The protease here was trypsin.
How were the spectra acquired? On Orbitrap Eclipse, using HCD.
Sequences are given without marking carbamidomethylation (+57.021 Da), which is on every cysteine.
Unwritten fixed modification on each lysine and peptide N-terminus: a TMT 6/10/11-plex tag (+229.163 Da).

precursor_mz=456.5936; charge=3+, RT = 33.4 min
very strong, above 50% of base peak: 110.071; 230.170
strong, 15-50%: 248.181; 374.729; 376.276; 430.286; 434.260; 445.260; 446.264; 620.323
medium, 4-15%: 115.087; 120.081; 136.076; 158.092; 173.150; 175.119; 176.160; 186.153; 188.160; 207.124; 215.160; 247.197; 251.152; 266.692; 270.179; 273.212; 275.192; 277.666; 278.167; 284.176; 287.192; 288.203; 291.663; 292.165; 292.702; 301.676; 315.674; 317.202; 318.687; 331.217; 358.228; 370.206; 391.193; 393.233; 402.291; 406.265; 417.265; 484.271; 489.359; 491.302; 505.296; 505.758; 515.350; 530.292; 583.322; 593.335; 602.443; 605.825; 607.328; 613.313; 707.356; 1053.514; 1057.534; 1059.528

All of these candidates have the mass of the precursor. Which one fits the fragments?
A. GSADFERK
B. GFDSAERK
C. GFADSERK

It's C: GFADSERK. Matched ions (b and y): 6 for A, 6 for B and 9 for C.

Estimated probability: 0.99
Marked peaks: y1 +K = 376.276; y2²⁺ +R = 266.692; y3²⁺ +E = 331.217; y4²⁺ +S = 374.729; b1 +G = 287.192; b2 +F = 434.260; b3 +A = 505.296; b4 +D = 620.323; b5 +S = 707.356; y2-NH3 = 515.350; a2 = 406.265; immonium F = 120.081; tag ion = 230.170